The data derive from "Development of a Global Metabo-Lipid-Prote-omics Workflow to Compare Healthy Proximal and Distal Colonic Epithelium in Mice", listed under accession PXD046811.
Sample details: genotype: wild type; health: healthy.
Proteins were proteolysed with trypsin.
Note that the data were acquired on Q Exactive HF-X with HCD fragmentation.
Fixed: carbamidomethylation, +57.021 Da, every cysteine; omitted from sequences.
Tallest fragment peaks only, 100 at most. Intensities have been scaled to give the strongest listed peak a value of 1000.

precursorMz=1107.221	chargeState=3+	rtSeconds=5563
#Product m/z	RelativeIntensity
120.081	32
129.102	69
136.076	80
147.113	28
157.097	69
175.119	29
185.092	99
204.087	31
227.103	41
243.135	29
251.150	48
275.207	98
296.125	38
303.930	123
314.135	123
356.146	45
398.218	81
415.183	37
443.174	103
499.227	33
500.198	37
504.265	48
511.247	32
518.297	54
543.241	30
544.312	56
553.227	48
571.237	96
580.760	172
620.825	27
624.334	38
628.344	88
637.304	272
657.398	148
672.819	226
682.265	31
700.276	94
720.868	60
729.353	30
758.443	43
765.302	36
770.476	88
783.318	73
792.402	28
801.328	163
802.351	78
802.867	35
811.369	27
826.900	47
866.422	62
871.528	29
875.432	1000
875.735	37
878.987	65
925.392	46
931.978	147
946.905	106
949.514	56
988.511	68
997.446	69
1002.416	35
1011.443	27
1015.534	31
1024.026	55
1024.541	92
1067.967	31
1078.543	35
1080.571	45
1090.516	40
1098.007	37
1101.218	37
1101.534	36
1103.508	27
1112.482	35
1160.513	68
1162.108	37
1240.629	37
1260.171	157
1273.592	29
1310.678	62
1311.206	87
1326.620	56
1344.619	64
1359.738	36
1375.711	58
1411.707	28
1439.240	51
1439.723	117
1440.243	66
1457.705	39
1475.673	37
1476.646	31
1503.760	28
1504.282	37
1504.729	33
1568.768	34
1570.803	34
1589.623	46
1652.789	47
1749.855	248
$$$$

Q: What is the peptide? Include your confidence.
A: SPEEGAETPVYLALLPPDAEGPHGQFVQDKK
Reliability: 98%

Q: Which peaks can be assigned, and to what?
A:
  147.113 y1
  275.207 y2
  518.297 y4
  949.514 y8
  1240.629 y11
  620.825 y11++
  720.868 y13++
  1652.789 y15
  826.900 y15++
  1749.855 y16
  875.432 y16++
  931.978 y17++
  988.511 y18++
  1024.026 y19++
  1080.571 y20++
  1162.108 y21++
  1260.171 y23++
  1310.678 y24++
  1439.240 y27++
  1503.760 y28++
  185.092 b2
  314.135 b3
  443.174 b4
  500.198 b5
  571.237 b6
  700.276 b7
  801.328 b8
  997.446 b10
  1160.513 b11
  1273.592 b12
  1344.619 b13
  1457.705 b14
  1570.803 b15
  129.102 y1-H2O
  866.422 y16-H2O++
  1015.534 y19-NH3++
  296.125 b3-H2O
  553.227 b6-H2O
  682.265 b7-H2O
  783.318 b8-H2O
  1326.620 b13-H2O
  1439.723 b14-H2O
  157.097 a2
  415.183 a4
  543.241 a6
  1101.218 precursor-H2O+++
  1101.534 precursor-NH3+++
  227.103 int(PE)
  356.146 int(PEE)
  544.312 int(PVYLA)
  657.398 int(PVYLAL)
  120.081 F immonium
  136.076 Y immonium

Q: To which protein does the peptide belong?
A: Carbonyl reductase [NADPH] 1 (Cbr1, P48758), residues 243 to 273.

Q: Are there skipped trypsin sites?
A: Total missed: 1 (after K30).